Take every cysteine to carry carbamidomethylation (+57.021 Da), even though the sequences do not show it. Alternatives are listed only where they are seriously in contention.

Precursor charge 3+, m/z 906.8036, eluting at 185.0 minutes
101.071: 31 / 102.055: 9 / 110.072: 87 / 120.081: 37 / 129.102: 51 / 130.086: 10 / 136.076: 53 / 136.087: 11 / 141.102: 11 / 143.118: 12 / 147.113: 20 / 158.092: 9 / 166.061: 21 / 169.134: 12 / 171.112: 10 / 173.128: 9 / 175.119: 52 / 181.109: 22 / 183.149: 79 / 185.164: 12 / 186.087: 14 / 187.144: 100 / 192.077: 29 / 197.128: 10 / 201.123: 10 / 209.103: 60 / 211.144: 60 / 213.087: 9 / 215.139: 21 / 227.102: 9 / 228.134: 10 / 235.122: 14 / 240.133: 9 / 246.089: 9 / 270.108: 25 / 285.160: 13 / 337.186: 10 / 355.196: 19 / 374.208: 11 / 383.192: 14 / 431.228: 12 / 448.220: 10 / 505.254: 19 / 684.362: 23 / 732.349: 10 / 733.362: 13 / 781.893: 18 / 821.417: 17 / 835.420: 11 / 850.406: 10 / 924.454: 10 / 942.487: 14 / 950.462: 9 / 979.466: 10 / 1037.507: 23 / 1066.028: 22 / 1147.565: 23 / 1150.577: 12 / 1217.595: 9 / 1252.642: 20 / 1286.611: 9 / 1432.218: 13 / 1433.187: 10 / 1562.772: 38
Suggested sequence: TLPLYGVQFHPESVLSEHGHALMR [very strong, 99%]
Modifications: none
Bonds covered: 12 of 23
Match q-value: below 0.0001
Protein: Glutamine amidotransferase, class I (L490_4453, A0ABR4RNB5)
Location: 159-182
Taxon: Bordetella bronchiseptica
Fragment annotation: 175.119 [y1] | 684.362 [y6] | 821.417 [y7] | 950.462 [y8] | 1037.507 [y9] | 1150.577 [y10] | 733.362 [y13 2+] | 1562.772 [y14] | 781.893 [y14 2+] | 850.406 [y15 2+] | 1066.028 [y19 2+] | 1147.565 [y20 2+] | 1252.642 [y22 2+] | 835.420 [y22 3+] | 215.139 [b2] | 158.092 [y1-NH3] | 979.466 [y17-NH3 2+] | 197.128 [b2-H2O] | 187.144 [a2] | 173.128 [internal LS-CO] | 181.109 [internal HA-CO] | 183.149 [internal LP-CO] | 201.123 [internal LS] | 209.103 [internal HA] | 211.144 [internal LP] | 227.102 [internal PE] | 228.134 [internal VQ] | 374.208 [internal PLY] | 431.228 [internal PLYG] | 448.220 [internal YGVQ] | 101.071 [Q immonium] | 102.055 [E immonium] | 110.072 [H immonium] | 120.081 [F immonium] | 136.076 [Y immonium]

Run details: Sample source (organism): Bordetella bronchiseptica. The sample: material: cells; medium: Stainer-Scholte medium. Protease for the digest: trypsin. The instrument in this experiment was Q Exactive.